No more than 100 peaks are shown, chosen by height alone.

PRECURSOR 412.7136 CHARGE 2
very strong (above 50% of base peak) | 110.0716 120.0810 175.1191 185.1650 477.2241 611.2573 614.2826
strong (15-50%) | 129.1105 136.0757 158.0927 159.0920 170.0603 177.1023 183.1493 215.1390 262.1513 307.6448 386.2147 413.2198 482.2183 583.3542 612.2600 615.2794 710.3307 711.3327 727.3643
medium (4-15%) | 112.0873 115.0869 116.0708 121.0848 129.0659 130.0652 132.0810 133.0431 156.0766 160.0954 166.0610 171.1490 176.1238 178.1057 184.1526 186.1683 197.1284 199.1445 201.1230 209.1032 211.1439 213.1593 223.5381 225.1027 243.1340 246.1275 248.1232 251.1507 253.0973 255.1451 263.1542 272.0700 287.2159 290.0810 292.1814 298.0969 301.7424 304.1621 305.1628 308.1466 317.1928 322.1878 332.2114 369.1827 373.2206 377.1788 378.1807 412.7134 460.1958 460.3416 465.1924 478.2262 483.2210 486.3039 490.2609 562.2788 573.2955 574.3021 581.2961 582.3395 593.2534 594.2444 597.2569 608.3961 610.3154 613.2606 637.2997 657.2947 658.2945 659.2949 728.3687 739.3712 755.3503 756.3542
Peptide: PLHC[Carbamidomethyl]AAR, probability 99%
Modifications: carbamidomethylation on C4
Matched intensity: 33%
Bonds covered: 5 of 6
Order not fixed by the main ion series: none
Fragment annotation:
- 110.0716: immonium H
- 112.0873: immonium R-NH3
- 133.0431: immonium C(cam)
- 158.0927: y(1)-NH3
- 175.1191: y(1)
- 176.1238: y(1)+i
- 183.1493: a(2)
- 184.1526: a(2)+i
- 211.1439: b(2)
- 307.6448: y(5)²⁺
- 308.1466: y(5)²⁺+i
- 317.1928: y(3)
- 412.7134: p²⁺
- 460.1958: y(4)-NH3
- 477.2241: y(4)
- 478.2262: y(4)+i
- 482.2183: int(LHC[Carbamidomethyl]A)
- 483.2210: int(LHC[Carbamidomethyl]A)+i
- 597.2569: y(5)-NH3
- 614.2826: y(5)
- 727.3643: y(6)
- 728.3687: y(6)+i

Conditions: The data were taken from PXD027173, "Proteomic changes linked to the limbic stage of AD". The biological material was derived from Homo sapiens. Sample details: material: brain tissue, entorhinal cortex; clinical group: Alzheimer's disease (Braak stage III-IV); extract: NAS-d3 chemical acetylation, unenriched peptides (global proteome and acetylome). Enzyme used for proteolysis: trypsin. The measurements used Q Exactive HF as the mass spectrometer and HCD for fragmentation.